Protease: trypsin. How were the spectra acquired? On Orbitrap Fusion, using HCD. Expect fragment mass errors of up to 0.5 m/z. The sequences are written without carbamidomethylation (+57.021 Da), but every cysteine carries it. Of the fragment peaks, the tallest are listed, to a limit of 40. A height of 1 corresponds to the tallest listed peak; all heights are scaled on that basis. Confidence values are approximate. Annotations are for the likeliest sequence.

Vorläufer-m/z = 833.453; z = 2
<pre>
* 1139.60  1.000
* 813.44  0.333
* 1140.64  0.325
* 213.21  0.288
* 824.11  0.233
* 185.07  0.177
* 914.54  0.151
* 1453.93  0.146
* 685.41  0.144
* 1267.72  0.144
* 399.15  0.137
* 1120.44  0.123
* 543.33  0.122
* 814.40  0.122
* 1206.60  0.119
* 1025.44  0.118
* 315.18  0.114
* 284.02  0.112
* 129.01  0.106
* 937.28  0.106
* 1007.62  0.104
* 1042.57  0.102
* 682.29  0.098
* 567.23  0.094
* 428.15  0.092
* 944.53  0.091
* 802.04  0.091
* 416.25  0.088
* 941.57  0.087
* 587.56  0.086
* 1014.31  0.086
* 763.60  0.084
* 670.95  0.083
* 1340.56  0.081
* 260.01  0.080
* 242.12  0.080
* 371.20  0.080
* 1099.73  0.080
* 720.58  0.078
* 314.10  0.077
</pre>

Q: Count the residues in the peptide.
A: Its length is 14 residues.

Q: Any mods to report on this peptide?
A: Modifications to report: none.

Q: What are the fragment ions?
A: a2 = 185.07; b2 = 213.21; a4 = 371.20; b4 = 399.15; y4 = 587.56; y6 = 813.44; y6+i = 814.40; y7 = 914.54; y8 = 1042.57; y9 = 1139.60; y9+i = 1140.64; y10 = 1267.72; y12 = 1453.93

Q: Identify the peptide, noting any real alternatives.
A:
- LVADQPQTPELWLR (99%)

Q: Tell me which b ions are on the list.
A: b2 and b4.